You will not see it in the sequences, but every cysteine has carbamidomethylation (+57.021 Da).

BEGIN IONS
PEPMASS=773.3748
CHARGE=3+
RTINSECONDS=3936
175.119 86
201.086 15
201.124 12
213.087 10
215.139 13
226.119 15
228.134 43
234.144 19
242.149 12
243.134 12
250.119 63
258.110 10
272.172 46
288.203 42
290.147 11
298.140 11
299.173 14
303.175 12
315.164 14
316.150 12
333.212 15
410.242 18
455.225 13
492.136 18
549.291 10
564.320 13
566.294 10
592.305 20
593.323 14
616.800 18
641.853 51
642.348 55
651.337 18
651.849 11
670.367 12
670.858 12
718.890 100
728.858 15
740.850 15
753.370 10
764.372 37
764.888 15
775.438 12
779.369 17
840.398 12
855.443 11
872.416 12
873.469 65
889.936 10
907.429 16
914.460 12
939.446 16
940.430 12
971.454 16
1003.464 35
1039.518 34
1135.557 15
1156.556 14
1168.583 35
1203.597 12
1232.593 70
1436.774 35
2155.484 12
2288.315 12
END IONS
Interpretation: NYDM[Oxidation]NDLPGPPSKPQVTDVSK (high)
PTMs: oxidation on M4 | Elemental formula: C99H156N26O36S | Calculated mass: 2317.0896 Da | Precursor error: +5.6 ppm | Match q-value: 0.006 | Source protein: Roundabout homolog 2 (Robo2, Q7TPD3) | Species: Mus musculus | Precursor neutral mass: 2317.103 Da | Order taken from the database: N1-D6, P11-K13, P14-V16, T17-D18, S20-K21
Matched peaks: y2 at 234.144, y3 at 333.212, y5 at 549.291, y8 at 873.469, y11++ at 593.323, y12++ at 641.853, y13++ at 670.367, y14 at 1436.774, y14++ at 718.890, y15++ at 775.438, a2 at 250.119, internal-VTD-H2O at 298.140, internal-VTD at 316.150, internal-PPSK at 410.242, internal-DM[Oxidation]ND at 492.136, y12++ isotope at 642.348

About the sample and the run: The analysed material came from Mus musculus. Conditions of this sample: material: whole brain; genotype: wild type (Grb2 fl/fl control). The digest was prepared with trypsin. MS/MS on Q Exactive Plus, fragmentation by HCD.